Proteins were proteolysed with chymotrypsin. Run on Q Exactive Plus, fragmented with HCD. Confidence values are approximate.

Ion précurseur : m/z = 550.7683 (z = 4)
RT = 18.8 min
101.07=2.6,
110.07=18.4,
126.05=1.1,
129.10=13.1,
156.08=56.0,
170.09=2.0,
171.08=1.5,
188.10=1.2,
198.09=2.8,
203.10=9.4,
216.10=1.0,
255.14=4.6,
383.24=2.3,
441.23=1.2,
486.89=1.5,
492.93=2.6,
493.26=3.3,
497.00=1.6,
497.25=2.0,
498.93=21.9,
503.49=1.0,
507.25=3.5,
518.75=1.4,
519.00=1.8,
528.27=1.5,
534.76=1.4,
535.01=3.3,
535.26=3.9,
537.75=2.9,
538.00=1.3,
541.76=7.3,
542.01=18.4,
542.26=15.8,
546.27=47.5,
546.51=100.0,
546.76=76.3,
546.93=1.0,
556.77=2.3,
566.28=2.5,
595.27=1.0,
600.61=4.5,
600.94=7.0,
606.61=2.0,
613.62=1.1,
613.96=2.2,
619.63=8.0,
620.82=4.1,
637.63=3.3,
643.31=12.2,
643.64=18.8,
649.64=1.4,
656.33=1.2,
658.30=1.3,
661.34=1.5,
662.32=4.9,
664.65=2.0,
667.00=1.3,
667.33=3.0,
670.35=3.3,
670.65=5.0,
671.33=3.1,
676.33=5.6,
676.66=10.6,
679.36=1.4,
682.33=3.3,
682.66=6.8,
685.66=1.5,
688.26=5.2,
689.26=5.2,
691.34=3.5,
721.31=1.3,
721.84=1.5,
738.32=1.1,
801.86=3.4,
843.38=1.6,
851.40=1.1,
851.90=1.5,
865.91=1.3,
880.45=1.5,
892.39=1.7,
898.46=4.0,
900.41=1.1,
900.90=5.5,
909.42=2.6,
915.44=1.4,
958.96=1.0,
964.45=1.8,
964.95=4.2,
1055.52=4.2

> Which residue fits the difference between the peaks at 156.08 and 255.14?
The residue matching the gap of 99.06 is valine (V), residue mass 99.07.

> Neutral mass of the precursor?
2199.044 Da, obtained as 4 × (m/z − 1.00728).

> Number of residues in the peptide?
Its length is 19 residues.

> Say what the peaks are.
156.08 [y1 +H], 255.14 [y2 +V], 383.24 [y3 +K], 498.93 [y13+++], 566.28 [y15+++ +SD], 619.63 [y16+++ +C[+57.0215]], 662.32 [y17+++ +K], 497.00 [y17++++], 691.34 [y18+++ +S], 518.75 [y18++++], 216.10 [b2 +QS], 738.32 [b13++], 851.90 [b15++ +LN], 909.42 [b16++ +D], 606.61 [b16+++], 682.33 [b18+++ +KV], 198.09 [b2-H2O], 688.26 [b6-H2O], 689.26 [b6-NH3], 843.38 [b15-NH3++], 900.41 [b16-H2O++], 900.90 [b16-NH3++], 964.45 [b17-H2O++], 964.95 [b17-NH3++], 101.07 [a1], 188.10 [a2], 546.27 [p-H2O++++], 546.51 [p-NH3++++], 110.07 [imm H], 497.25 [y17++++ M+1], 519.00 [y18++++ M+1], 546.76 [p-NH3++++ M+1], 682.66 [b18+++ M+1]

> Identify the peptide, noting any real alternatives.
#1 QSKC[+57.0215]SDGERARAELNDKVH (firm)